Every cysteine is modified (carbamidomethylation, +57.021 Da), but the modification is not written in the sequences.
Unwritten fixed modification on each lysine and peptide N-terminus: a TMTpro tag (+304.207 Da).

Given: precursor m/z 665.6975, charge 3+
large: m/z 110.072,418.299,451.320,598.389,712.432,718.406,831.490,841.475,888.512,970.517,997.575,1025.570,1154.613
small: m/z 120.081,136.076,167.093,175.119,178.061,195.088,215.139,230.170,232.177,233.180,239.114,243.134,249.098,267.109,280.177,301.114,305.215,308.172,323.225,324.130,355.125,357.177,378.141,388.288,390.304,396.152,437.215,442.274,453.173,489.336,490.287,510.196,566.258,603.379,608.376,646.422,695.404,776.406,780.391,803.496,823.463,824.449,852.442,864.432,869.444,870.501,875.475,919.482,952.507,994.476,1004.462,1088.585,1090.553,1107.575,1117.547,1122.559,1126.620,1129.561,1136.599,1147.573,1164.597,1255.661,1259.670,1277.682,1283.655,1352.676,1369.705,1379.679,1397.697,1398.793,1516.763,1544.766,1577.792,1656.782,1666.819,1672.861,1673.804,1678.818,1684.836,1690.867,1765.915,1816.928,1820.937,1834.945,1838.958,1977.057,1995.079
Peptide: IANDLGHEENFK
Probability correct: 0.99
Mods: only the fixed ones
Monoisotopic mass: 1994.0718 Da
Precursor error: -0.6 ppm
Bonds covered: 11 of 11
From protein: FAST kinase domain-containing protein 2, mitochondrial (FASTKD2, A0A9F2R267)
Species: Python bivittatus
Order not fixed by the main ion series: none
Ion assignments:
ion	m/z
Imm-H	110.072
Imm-F	120.081
int. GH-CO	167.093
int. GH	195.088
int. HE-CO	239.114
int. HE-H2O	249.098
int. HE	267.109
int. AND	301.114
whole tag	305.215
int. LGH	308.172
int. GHE	324.130
int. HEE-H2O	378.141
a(1)	390.304
int. HEE	396.152
b(1)	418.299
int. LGHE	437.215
y(1)	451.320
int. GHEE	453.173
b(2)	489.336
int. HEEN	510.196
y(2)	598.389
b(3)	603.379
y(3)-NH3	695.404
y(3)	712.432
b(4)	718.406
y(11)-H2O++	780.391
a(5)	803.496
y(4)-H2O	823.463
y(4)-NH3	824.449
b(5)	831.490
y(4)	841.475
b(6)-H2O	870.501
b(6)	888.512
y(5)-H2O	952.507
y(5)	970.517
a(7)	997.575
b(7)	1025.570
y(6)-NH3	1090.553
y(6)	1107.575
a(8)	1126.620
b(8)-H2O	1136.599
y(7)-NH3	1147.573
b(8)	1154.613
y(7)	1164.597
a(9)	1255.661
y(8)-H2O	1259.670
y(8)	1277.682
b(9)	1283.655
a(10)	1369.705
b(10)-H2O	1379.679
b(10)	1397.697
a(11)	1516.763
b(11)	1544.766
y(11)	1577.792
precursor	1995.079

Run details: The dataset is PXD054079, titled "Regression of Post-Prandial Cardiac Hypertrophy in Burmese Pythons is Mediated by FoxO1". The biological material was derived from Python bivittatus. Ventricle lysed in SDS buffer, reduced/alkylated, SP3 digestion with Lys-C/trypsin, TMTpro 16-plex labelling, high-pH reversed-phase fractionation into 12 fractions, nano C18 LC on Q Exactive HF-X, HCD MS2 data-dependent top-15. Conditions of this sample: material: heart ventricle tissue; mixed: pooled feeding timepoints (TMT multiplex). The peptides come from proteins digested with trypsin. MS used: Q Exactive HF-X. The peak lists were processed by MaxQuant, which moves fragments of known charge to their 1+ m/z.